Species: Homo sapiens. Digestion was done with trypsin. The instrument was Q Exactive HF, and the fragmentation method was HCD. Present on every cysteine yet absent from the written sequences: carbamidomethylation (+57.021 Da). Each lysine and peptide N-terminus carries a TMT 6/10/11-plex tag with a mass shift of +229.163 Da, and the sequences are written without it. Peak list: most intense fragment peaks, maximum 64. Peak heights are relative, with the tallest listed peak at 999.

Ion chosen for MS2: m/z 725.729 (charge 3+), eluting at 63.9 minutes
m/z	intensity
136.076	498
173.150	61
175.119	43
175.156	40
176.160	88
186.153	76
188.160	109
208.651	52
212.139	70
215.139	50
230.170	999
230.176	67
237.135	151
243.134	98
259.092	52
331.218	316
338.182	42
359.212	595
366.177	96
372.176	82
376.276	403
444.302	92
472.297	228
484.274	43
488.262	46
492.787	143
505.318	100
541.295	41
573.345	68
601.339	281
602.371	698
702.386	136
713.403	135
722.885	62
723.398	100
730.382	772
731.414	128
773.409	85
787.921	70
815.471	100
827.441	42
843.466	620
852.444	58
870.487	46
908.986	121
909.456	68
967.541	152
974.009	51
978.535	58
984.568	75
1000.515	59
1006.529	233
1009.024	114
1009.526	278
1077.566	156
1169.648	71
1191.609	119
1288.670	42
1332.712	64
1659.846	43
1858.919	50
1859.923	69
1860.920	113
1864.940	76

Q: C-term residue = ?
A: Lysine, K.

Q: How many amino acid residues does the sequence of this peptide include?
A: 14 residues in total.

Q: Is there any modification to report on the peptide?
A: The answer is no.

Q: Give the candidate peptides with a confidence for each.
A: EIEELYANPREPEK (0.99)

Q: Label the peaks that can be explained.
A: 136.076 [Imm-Y]; 215.139 [internal-IE-CO]; 230.170 [tag ion]; 243.134 [internal-IE]; 259.092 [internal-EE]; 331.218 [a(1)]; 359.212 [b(1)]; 372.176 [internal-IEE]; 376.276 [y(1)]; 444.302 [a(2)]; 472.297 [b(2)]; 484.274 [y(6)-NH3^2+]; 492.787 [y(6)^2+]; 505.318 [y(2)]; 541.295 [y(7)-NH3^2+]; 573.345 [a(3)]; 601.339 [b(3)]; 602.371 [y(3)]; 702.386 [a(4)]; 713.403 [y(4)-H2O]; 722.885 [b(10)^2+]; 723.398 [y(10)^2+]; 730.382 [b(4)]; 731.414 [y(4)]; 787.921 [y(11)^2+]; 815.471 [a(5)]; 843.466 [b(5)]; 852.444 [y(12)^2+]; 870.487 [y(5)-NH3]; 908.986 [y(13)^2+]; 967.541 [y(6)-NH3]; 978.535 [a(6)]; 984.568 [y(6)]; 1006.529 [b(6)]; 1077.566 [b(7)]; 1169.648 [y(8)]; 1191.609 [b(8)]; 1288.670 [b(9)]; 1332.712 [y(9)]

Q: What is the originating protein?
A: Probable maltase-glucoamylase 2 (MGAM2, Q2M2H8), residues 1352 to 1365.

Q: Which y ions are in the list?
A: y1, y2, y3, y4, y6, y8, y9, y10, y11, y12 and y13.

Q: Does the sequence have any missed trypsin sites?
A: 1 missed, following R10.